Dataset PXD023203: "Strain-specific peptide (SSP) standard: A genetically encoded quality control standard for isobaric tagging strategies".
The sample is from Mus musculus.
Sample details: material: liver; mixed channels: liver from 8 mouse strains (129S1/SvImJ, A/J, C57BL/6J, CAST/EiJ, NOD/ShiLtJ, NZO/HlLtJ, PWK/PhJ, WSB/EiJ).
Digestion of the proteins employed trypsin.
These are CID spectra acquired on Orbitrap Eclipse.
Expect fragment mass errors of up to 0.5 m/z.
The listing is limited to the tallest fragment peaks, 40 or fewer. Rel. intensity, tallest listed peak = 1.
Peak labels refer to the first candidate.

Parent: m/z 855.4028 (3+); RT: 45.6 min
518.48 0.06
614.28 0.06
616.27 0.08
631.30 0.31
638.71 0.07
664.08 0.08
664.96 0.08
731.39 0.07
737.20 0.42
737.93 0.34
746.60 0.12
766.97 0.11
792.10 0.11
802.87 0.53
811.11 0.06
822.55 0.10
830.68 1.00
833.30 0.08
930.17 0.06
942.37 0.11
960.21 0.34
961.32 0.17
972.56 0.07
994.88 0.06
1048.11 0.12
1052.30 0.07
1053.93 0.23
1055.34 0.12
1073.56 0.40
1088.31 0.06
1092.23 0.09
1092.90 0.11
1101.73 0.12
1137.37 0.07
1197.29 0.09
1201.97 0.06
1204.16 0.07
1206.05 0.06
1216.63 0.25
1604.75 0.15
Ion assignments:
y7: 792.10
y9 +PA: 960.21
y10 +L: 1073.56
b9++: 631.30
b11++ +TE: 746.60
b12 +L: 1604.75
b12++: 802.87
b18++: 1101.73
b20++ +TE: 1216.63
y10-H2O: 1055.34
b11-H2O++: 737.20
y9-H2O or b15-H2O++: 942.37
b18-H2O++ or b18-NH3++: 1092.90
y9 iso1: 961.32
First choice: [TMTpro]-QADVADQQTTELPAENGETEN
Estimated confidence: 60%
Next best: none in contention
Measured neutral mass: 2563.187 Da